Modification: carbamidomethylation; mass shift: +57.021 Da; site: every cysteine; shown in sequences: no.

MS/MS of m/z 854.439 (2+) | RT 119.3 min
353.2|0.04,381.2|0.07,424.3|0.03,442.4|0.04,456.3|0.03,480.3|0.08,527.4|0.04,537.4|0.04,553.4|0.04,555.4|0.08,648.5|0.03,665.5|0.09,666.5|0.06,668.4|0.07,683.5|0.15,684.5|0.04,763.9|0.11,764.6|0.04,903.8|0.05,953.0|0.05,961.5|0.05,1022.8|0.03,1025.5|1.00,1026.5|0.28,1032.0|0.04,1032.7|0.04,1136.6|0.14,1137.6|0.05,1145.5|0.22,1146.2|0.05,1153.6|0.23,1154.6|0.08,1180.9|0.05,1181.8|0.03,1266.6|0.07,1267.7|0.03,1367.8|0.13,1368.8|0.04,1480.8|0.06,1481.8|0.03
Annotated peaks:
b4-H2O 424.3
b4 442.4
a5 527.4
b5-H2O 537.4
y5 553.4
b5 555.4
b6-H2O 665.5
y6 668.4
b6 683.5
y9 1025.5
y9 isotope 1026.5
y10-NH3 1136.6
y10-NH3 isotope 1137.6
y10 1153.6
y10 isotope 1154.6
y11 1266.6
y11 isotope 1267.7
y12 1367.8
y12 isotope 1368.8
y13 1480.8
y13 isotope 1481.8
First choice: VQITLQPIFDSM(+15.99)GDK
Chance of being right: 99%
Calculated monoisotopic mass: 1706.8549 Da | Share of listed intensity explained: 71% | Bonds covered: 7 of 14 | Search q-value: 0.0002 | Protein match: histidine kinase (B9G79_07180, A0A1Z3N7E7) | Protein positions: 88-102 | Protein's organism: Bdellovibrio bacteriovorus | Residues the ladder does not order: V1-Q2, P7-F9, S11-K15

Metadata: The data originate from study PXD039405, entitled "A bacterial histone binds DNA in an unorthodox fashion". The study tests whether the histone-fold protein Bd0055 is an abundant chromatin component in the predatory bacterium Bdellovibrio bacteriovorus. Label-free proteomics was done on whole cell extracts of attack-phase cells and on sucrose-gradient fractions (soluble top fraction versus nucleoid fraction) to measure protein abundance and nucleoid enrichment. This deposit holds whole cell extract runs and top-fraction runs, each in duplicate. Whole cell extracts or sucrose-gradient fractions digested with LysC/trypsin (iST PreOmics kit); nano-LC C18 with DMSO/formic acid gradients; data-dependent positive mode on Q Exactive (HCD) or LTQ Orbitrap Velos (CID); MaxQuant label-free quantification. The sample: organism: Bdellovibrio bacteriovorus; material: cells; extract: sucrose gradient top fraction (soluble cytosolic proteins); method: LTQ Orbitrap Velos, CID, 120 min stepped gradient. Proteolytic enzyme: trypsin. Fragmentation method: CID. Fragment m/z values are accurate only to about 0.5.